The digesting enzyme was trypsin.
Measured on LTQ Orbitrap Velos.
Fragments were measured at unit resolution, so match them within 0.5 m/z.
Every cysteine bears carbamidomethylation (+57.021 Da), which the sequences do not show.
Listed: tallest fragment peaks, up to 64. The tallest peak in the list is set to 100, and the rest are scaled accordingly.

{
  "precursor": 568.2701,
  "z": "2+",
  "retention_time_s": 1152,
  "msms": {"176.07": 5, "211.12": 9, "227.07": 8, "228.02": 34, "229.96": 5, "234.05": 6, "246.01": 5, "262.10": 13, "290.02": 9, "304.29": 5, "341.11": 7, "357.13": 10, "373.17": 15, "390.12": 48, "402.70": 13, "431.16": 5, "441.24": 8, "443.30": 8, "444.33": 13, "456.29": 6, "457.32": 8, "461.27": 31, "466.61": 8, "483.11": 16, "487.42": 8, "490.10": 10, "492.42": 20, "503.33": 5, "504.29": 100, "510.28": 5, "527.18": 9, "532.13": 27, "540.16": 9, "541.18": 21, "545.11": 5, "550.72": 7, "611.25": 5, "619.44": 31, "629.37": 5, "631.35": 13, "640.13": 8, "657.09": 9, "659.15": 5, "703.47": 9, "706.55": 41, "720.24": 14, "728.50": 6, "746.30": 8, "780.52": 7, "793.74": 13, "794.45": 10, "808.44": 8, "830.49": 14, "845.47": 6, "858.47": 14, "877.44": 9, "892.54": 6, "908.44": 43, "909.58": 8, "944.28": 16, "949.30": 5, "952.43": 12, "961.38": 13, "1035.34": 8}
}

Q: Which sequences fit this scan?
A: {"LNDSSSAAGASR": 0.90}

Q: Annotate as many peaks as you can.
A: 211.12 b2-NH3; 228.02 b2; 262.10 y2; 373.17 y4-NH3; 390.12 y4; 443.30 y5-H2O; 461.27 y5; 532.13 y6; 619.44 y7; 706.55 y8; 728.50 b8-H2O; 746.30 b8; 908.44 y10; 909.58 y10+i; 944.28 b11-NH3; 961.38 b11